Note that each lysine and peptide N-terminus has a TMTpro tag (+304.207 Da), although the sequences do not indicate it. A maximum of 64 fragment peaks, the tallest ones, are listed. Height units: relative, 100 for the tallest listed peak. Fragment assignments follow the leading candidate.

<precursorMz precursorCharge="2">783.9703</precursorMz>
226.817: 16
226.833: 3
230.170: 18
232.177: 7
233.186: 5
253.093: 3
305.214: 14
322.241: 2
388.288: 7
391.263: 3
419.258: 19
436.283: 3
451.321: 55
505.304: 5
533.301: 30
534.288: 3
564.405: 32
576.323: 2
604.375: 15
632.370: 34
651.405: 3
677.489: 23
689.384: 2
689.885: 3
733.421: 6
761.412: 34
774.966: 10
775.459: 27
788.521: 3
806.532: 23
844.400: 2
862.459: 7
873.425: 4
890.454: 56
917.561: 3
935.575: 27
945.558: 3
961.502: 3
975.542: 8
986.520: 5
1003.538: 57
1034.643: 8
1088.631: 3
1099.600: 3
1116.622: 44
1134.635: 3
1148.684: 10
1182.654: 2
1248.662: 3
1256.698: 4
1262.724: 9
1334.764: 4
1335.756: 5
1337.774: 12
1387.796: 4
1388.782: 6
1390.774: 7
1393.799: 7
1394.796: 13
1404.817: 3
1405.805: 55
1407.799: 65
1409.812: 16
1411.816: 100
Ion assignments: 451.32 y1 +K, 564.41 y2 +L, 677.49 y3 +L, 806.53 y4 +E, 935.58 y5 +E, 1034.64 y6 +V, 1148.68 y7 +N, 419.26 b1 +N, 533.30 b2 +N, 632.37 b3 +V, 761.41 b4 +E, 890.45 b5 +E, 1003.54 b6 +L, 1116.62 b7 +L, 788.52 y4-H2O, 917.56 y5-H2O, 873.43 b5-NH3, 986.52 b6-NH3, 1099.60 b7-NH3, 391.26 a1, 505.30 a2, 604.38 a3, 733.42 a4, 862.46 a5, 975.54 a6, 1088.63 a7, 774.97 p-H2O++, 775.46 p-NH3++, 305.21 intact tag
Candidate peptides:
1) NNVEELLK [0.75]
2) NNVEELIK [0.20]
The I/L forms fit the peaks equally well.

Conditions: Protein digestion was performed with trypsin. Which instrument? Orbitrap Fusion Lumos.